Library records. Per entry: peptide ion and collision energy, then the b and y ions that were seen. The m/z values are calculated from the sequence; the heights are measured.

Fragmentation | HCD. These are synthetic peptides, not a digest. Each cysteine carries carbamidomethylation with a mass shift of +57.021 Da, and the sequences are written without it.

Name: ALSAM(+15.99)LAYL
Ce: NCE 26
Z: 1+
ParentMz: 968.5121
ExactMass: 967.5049
mz: [185.128,272.160,295.165,343.198,366.202,490.233,603.317,626.322,674.354,697.359,784.391,837.417]
h: [1.6,2.7,3.6,9.0,1.4,95.4,63.3,10.5,100.0,3.9,2.7,60.3]
annotation: ["b2","b3","y2","b4","y3","b5","b6","y5","b7","y6","y7","b8"]

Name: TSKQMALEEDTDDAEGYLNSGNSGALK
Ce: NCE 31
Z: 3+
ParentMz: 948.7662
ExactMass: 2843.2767
mz: [147.113,189.087,260.197,317.182,331.234,388.255,445.241,475.287,480.759,567.261,576.281,589.330,617.785,646.352,647.318,655.323,675.298,732.812,733.384,760.402,768.330,832.851,847.427,861.362,960.511,1018.487,1123.574,1133.514,1180.596,1234.562,1309.638,1349.589,1349.593,1464.616,1535.653,1664.696,1721.717]
h: [10.1,4.4,7.6,1.5,4.6,10.2,9.1,14.1,3.2,2.8,10.3,7.2,1.1,29.3,17.2,1.1,1.6,6.0,47.1,19.1,4.3,2.9,100.0,7.9,64.3,7.7,17.2,7.0,49.3,3.0,17.6,3.8,3.8,5.7,3.2,1.6,1.4]
annotation: ["y1","b2","y2","b3","y3","y4","b4","y5","y10 2+","b10 2+","b5","y6","b11 2+","y7","b6","y13 2+","b12 2+","b13 2+","y8","b7","b14 2+","b15 2+","y9","b16 2+","y10","b9","y11","b10","y12","b11","y13","b12","b26 2+","b13","b14","b15","b16"]

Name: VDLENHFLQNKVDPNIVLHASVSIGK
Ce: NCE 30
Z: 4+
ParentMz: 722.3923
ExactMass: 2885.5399
mz: [147.113,204.134,215.103,317.218,328.187,399.727,404.250,456.269,457.229,503.319,505.803,548.775,590.351,619.367,661.388,667.893,669.844,708.331,719.378,725.407,766.406,772.766,774.941,776.891,798.447,828.440,855.400,882.439,891.489,896.010,911.531,938.981,968.484,988.515,1010.599,1096.542,1210.585,1334.779]
h: [52.8,100.0,57.5,24.2,10.7,57.7,37.6,15.7,18.2,12.9,8.9,6.2,47.7,9.0,78.7,91.1,19.9,30.8,28.7,32.3,11.8,10.4,17.1,35.6,98.2,9.1,36.0,55.0,15.6,12.5,75.2,25.1,36.1,11.1,36.6,19.2,15.9,18.3]
annotation: ["y1","y2","b2","y3","b3","y8 2+","y4","y9 2+","b4","y5","y10 2+","b9 2+","y6","y12 2+","y7","y13 2+","b11 2+","b6","b12 2+","y14 2+","b20 3+","y21 3+","y15 2+","b13 2+","y8","b22 3+","b7","b15 2+","y24 3+","y17 2+","y9","b16 2+","b8","b17 2+","y10","b9","b10","y13"]

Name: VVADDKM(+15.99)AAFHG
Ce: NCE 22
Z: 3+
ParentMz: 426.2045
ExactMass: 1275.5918
mz: [199.144,213.098,270.181,325.142,360.167,385.208,389.189,431.204,446.703,504.216,539.735,589.269,628.330,649.276,777.371,892.398,1007.425]
h: [12.7,2.4,0.6,0.5,1.2,0.4,2.1,0.9,8.9,6.1,100.0,26.6,0.4,2.0,0.5,0.5,0.4]
annotation: ["b2","y2","b3","y6 2+","y3","b4","y7 2+","y4","y8 2+","y9 2+","y10 2+","y11 2+","b6","y6","y7","y8","y9"]

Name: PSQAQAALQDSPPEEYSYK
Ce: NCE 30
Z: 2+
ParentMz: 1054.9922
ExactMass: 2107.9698
mz: [147.113,185.092,310.176,313.151,384.188,397.208,512.246,560.271,583.283,654.321,689.314,767.405,818.357,863.402,895.463,915.409,962.950,1010.490,1012.462,1097.522,1099.494,1194.575,1214.521,1342.580,1420.670,1455.664,1526.701,1549.713,1597.738,1712.776,1725.797,1796.834]
h: [8.5,4.4,12.2,41.9,41.5,23.2,38.1,25.2,32.8,37.2,16.2,21.6,3.6,1.0,11.2,17.2,1.2,13.5,100.0,12.5,56.6,1.2,33.6,26.9,3.8,37.5,33.7,1.4,26.1,1.3,7.4,6.7]
annotation: ["y1","b2","y2","b3","b4","y3","b5","y4","b6","b7","y5","b8","y6","y15 2+","b9","y7","y17 2+","b10","y8","b11","y9","b12","y10","y11","b14","y12","y13","b15","y14","b16","y15","y16"]